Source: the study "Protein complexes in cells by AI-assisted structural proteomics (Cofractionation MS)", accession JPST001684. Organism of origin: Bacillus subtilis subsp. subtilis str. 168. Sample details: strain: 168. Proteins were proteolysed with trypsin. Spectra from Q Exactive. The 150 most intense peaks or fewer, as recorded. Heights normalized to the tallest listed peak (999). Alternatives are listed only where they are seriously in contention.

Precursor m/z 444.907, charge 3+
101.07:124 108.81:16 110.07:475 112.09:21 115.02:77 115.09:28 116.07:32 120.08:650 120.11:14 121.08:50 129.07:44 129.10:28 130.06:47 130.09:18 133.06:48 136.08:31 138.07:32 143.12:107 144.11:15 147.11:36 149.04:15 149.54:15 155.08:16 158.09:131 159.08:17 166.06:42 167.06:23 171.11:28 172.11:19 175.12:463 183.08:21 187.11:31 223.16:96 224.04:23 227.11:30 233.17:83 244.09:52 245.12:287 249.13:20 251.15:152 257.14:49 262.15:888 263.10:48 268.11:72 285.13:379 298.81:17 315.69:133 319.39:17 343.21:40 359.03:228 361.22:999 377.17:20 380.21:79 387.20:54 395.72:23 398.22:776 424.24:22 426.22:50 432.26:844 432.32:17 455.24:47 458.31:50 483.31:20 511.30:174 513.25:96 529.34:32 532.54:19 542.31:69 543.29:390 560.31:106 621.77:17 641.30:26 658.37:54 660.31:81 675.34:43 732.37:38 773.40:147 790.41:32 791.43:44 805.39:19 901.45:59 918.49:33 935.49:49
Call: LFHLFDQAVSR
Confidence in the match: very high
Modifications: none
Formula: C62H93N17O16
Calculated monoisotopic mass: 1331.6986 Da
Intensity explained: 83%
Cleavages seen: 8 of 10
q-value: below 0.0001
Protein match: Sporulation initiation phosphotransferase B (spo0B, P06535)
Location: 117-127
Neutral mass: 1331.699 Da
Stretches of unproven order: L1-H3
Identified fragments:
m/z 361.22: y3
m/z 262.15: y2
m/z 432.26: y4
m/z 398.22: b3
m/z 120.08: immonium F
m/z 110.07: immonium H
m/z 175.12: y1
m/z 543.29: y5-NH3
m/z 285.13: int(FH)
m/z 245.12: y2-NH3
m/z 511.30: b4
m/z 251.15: int(HL)
m/z 773.40: b6
m/z 158.09: y1-NH3
m/z 101.07: immonium Q
m/z 143.12: int(AV-CO)
m/z 560.31: y5
m/z 513.25: int(HLFD)
m/z 223.16: int(HL-CO)
m/z 233.17: a2
m/z 380.21: b3-H2O
m/z 542.31: y5-H2O
m/z 901.45: b7
m/z 658.37: b5
m/z 387.20: b6^2
m/z 244.09: int(DQ)
m/z 121.08: immonium F iso1
m/z 257.14: int(FH-CO)
m/z 935.49: y8
m/z 263.10: int(FD)
m/z 675.34: y6
m/z 343.21: y3-H2O
m/z 187.11: int(VS)
m/z 171.11: int(AV)
m/z 112.09: immonium R-NH3
m/z 483.31: a4
m/z 172.11: y3-H2O^2
m/z 805.39: y7-NH3